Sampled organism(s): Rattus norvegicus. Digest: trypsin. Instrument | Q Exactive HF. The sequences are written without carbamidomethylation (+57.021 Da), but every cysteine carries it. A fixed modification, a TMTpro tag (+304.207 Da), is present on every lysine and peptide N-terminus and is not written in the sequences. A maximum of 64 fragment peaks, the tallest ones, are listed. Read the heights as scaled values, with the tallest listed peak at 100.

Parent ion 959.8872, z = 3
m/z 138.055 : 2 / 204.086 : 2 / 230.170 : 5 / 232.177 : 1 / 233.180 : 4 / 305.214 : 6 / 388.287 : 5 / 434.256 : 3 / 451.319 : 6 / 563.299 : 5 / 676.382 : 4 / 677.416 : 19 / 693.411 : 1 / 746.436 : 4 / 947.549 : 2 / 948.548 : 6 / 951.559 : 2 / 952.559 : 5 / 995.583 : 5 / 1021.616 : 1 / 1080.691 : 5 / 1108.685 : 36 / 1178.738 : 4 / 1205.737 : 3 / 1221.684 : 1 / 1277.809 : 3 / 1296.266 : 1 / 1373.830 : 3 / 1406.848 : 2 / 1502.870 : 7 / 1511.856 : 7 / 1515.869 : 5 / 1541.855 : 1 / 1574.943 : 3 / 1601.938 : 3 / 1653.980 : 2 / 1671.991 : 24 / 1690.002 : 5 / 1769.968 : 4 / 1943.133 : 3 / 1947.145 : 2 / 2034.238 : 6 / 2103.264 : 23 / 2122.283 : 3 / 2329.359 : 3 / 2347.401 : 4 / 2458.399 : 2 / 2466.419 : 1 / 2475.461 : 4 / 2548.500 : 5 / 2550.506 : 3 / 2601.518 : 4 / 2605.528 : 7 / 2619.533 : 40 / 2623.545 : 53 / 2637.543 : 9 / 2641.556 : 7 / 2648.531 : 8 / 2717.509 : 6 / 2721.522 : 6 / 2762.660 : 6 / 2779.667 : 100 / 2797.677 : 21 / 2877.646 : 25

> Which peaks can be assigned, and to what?
451.319 [y1 +K] | 677.416 [y3 +PE] | 1769.968 [y10] | 434.256 [b1 +E] | 563.299 [b2 +E] | 676.382 [b3 +I] | 1108.685 [b4 +K] | 1205.737 [b5 +P] | 1373.830 [b7 +PA] | 1502.870 [b8 +E] | 1601.938 [b9 +V] | 2034.238 [b10 +K] | 746.436 [y4-H3PO4] | 1178.738 [y5-H3PO4] | 1277.809 [y6-H3PO4] | 1406.848 [y7-H3PO4] | 1574.943 [y9-H3PO4] | 1671.991 [y10-H3PO4] | 2103.264 [b11-H3PO4] | 2329.359 [b13-H3PO4] | 1080.691 [a4] | 2877.646 [precursor] | 305.214 [tag ion]

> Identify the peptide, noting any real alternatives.
EEIKPPAEVKS(ph)PEK (confidence 99%)

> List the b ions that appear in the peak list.
b1, b2, b3, b4, b5, b7, b8, b9 and b10.

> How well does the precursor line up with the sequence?
Since the calculated m/z is 959.8875, the error works out to -0.3 ppm.